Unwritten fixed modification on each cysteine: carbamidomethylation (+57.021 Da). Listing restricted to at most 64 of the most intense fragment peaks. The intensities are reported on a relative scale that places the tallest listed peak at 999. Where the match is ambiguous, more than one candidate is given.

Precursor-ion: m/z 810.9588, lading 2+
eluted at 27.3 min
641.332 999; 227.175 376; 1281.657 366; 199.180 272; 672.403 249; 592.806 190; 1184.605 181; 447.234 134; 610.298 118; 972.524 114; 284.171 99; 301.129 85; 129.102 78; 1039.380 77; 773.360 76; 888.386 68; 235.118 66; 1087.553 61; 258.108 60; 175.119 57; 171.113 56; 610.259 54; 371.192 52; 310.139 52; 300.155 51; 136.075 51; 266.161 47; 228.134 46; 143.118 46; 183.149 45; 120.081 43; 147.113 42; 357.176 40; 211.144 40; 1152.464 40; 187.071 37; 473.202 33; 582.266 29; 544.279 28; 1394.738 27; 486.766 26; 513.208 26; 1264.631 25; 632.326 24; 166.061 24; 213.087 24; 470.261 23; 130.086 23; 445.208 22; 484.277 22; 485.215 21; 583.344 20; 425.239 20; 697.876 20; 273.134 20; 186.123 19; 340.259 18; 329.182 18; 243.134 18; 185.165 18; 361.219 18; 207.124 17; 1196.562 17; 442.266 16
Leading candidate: LIIPPDYHPTLSVR (confidence 0.99)
Modified residues: none
Formula: C76H121N19O20
Precursor error: -0.3 ppm
Explained intensity: 70%
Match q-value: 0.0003
Source protein: Aspartate--ammonia ligase (asnA, A3DBI1)
Position in protein: 8-21
Taxon: Acetivibrio thermocellus
Observed mass: 1619.903 Da
Order not shown by the fragments: Y7-H8, P9-L11, S12-V13
Fragment assignments: 136.075: Imm-Y | 175.119: y1 | 183.149: int(IP-CO) | 199.180: a2 | 207.124: int(HP-CO) | 211.144: int(IP) | 213.087: int(PD) | 227.175: b2 | 235.118: int(HP) | 273.134: int(YH-CO) | 301.129: int(YH) | 310.139: int(PPD) | 340.259: b3 | 361.219: y3 | 473.202: int(PPDY) | 486.766: y8++ | 513.208: int(PDYH) | 544.279: y9++ | 592.806: y10++ | 610.259: int(PPDYH) | 632.326: y11-H2O++ | 641.332: y11++ | 672.403: y6 | 697.876: y12++ | 972.524: y8 | 1087.553: y9 | 1184.605: y10 | 1264.631: y11-NH3 | 1281.657: y11 | 1394.738: y12

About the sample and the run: Recorded for this sample: organism: SEM1b microbial consortium (Ruminiclostridium thermocellum, Coprothermobacter proteolyticus, Methanothermobacter thermautotrophicus and others); material: cells from culture; medium: spruce cellulose medium; time: 13 h. Protease for the digest: trypsin. Fragmentation by HCD; spectra measured on Q Exactive.